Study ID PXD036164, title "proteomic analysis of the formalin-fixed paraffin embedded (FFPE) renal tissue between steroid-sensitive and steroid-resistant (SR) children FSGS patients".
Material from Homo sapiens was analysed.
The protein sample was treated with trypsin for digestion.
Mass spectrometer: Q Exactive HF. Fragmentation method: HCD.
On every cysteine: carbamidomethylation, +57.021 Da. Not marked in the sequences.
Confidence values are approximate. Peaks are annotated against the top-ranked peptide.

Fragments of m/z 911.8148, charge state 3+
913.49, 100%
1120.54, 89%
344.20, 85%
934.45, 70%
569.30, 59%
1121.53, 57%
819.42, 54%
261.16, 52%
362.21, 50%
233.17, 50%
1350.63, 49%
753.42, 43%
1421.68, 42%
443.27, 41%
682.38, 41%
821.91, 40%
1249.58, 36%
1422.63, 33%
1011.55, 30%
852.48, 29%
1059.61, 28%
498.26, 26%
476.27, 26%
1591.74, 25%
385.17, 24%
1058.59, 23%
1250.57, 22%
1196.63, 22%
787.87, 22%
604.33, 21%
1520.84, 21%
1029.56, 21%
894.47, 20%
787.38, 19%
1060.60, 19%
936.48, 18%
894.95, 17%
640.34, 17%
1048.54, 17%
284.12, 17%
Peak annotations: a2 (233.17); b2 (261.16); b3-H2O (344.20); b3 (362.21); b4-H2O (443.27); y4 (476.27); int. PSEAL (498.26); int. PSEALA (569.30); y5 (604.33); y14-H2O++ (787.38); y14-NH3++ (787.87); y7 (819.42); y8 (934.45); y17-NH3++ (936.48); b10-H2O (1011.55); b10 (1029.56); y9 (1120.54); y10 (1249.58); y11 (1350.63); y12 (1421.68); y14 (1591.74)
What it could be:
1) LFTVPSEALAIAVATEWDSQQDTIK, 99%
Modifications: none | Elemental formula: C123H193N29O41 | Precursor error: +11.6 ppm | Share of listed intensity explained: 60% | Bond coverage: 12 of 24 | Source protein: ATP synthase mitochondrial F1 complex assembly factor 2 (ATPAF2, Q8N5M1) | Protein positions: 78-102 | Residues whose order the peaks leave open: L1-F2, V4-A10, A12-V13, S19-Q20, D22-K25